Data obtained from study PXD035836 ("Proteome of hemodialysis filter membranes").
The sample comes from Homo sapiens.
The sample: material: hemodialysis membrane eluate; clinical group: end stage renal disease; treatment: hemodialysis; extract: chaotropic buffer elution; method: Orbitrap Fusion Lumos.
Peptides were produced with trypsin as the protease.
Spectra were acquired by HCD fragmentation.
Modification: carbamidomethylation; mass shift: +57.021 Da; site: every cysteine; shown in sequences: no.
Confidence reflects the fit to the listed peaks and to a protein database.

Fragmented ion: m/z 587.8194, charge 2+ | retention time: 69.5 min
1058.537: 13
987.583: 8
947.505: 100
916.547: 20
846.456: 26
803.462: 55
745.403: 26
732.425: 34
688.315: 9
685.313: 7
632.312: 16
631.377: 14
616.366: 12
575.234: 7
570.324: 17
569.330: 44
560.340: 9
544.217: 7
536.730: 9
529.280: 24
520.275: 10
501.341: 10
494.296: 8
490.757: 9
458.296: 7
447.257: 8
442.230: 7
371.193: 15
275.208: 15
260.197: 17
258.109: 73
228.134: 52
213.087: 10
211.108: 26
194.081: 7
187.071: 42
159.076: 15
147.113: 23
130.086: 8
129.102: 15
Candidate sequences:
  VQTTEDQILK (0.99)
Modifications: none
Molecular formula: C50H87N13O19
Precursor error: +0.1 ppm
Explained intensity: 42%
Bond coverage: 7 of 9
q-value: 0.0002
Protein: Vinculin (VCL, P18206)
Termini: one end was not made by the enzyme
Peaks accounted for: 129.102 = y_1-H2O, 130.086 = y_1-NH3, 147.113 = y_1, 211.108 = b_2-NH3, 228.134 = b_2, 260.197 = y_2, 501.341 = y_4, 529.280 = y_9-H2O++, 616.366 = y_5, 745.403 = y_6, 846.456 = y_7, 947.505 = y_8, 1058.537 = y_9-NH3